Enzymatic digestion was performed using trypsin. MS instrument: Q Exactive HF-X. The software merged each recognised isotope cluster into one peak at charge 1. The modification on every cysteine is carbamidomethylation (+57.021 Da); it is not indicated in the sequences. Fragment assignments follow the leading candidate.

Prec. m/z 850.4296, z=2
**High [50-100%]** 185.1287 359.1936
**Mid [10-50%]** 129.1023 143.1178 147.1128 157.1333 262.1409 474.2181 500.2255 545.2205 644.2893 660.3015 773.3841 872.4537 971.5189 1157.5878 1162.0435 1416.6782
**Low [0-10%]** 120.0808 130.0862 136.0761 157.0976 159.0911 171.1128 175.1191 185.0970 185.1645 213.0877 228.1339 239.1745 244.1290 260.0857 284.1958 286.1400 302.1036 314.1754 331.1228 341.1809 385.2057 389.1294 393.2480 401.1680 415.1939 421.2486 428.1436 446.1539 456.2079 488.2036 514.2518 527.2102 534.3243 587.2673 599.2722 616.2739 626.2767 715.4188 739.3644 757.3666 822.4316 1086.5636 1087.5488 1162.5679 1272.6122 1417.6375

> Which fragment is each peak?
y1-H2O 129.1023; y1-NH3 130.0862; int(AV-CO) 143.1178; y1 147.1128; int(VG) 157.0976; a2 157.1333; imm W 159.0911; int(AV) 171.1128; b2 185.1287; int(DP) 213.0877; int(AVG) 228.1339; y2-H2O 244.1290; y2 262.1409; b3 284.1958; int(ADV) 286.1400; int(GSDA) 331.1228; y3-H2O 341.1809; y3 359.1936; int(ADVV) 385.2057; int(SDAD) 389.1294; int(DADV) 401.1680; y4-H2O 456.2079; y4 474.2181; y5 660.3015; y6 773.3841; y7 872.4537; y8 971.5189; y10 1157.5878; y11 1272.6122; y13 1416.6782

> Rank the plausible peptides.
IAVGSDADVVIWDPDK (high)

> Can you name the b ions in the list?
b2 and b3.